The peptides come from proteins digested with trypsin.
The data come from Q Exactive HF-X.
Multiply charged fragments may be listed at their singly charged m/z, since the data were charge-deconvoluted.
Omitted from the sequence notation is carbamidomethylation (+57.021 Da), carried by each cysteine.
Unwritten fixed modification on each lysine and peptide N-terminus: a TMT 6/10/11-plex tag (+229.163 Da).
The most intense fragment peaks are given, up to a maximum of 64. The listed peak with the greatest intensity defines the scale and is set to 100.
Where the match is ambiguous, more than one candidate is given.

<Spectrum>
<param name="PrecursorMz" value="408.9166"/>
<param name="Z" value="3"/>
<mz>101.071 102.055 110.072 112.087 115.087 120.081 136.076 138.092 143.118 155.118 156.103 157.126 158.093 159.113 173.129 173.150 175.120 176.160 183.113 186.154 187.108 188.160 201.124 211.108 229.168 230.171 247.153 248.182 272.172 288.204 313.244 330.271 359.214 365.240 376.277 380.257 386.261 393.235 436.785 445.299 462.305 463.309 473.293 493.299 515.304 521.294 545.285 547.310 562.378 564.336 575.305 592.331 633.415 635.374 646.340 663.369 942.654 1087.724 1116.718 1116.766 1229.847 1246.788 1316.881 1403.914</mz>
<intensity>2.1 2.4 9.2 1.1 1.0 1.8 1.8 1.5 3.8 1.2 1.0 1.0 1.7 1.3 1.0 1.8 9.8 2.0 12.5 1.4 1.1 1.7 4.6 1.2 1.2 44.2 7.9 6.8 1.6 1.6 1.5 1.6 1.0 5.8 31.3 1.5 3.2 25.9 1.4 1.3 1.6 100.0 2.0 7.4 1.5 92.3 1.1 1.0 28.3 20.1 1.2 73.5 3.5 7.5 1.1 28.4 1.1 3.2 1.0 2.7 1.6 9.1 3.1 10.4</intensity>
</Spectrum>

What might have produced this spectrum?
YQAAVSK
Confidence in the match: 0.99

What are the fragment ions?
{"101.071": "immonium Q", "136.076": "immonium Y", "159.113": "int(VS-CO)", "187.108": "int(VS)", "230.171": "cleaved tag", "365.240": "a1", "376.277": "y1", "393.235": "b1", "445.299": "y2-H2O", "463.309": "y2", "493.299": "a2", "521.294": "b2", "562.378": "y3", "564.336": "a3", "575.305": "b3-NH3", "592.331": "b3", "633.415": "y4", "635.374": "a4", "646.340": "b4-NH3", "663.369": "b4"}

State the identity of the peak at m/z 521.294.
The m/z 521.294 peak is b2, meaning the first 2 residues (YQ), charge 1+.

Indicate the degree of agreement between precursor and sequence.
We calculate m/z 408.9166, so the error is 0.0 ppm.

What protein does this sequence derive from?
LIM domain and actin-binding protein 1 (LIMA1, Q9UHB6), residues 274 to 280.

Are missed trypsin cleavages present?
Missed cleavages: none.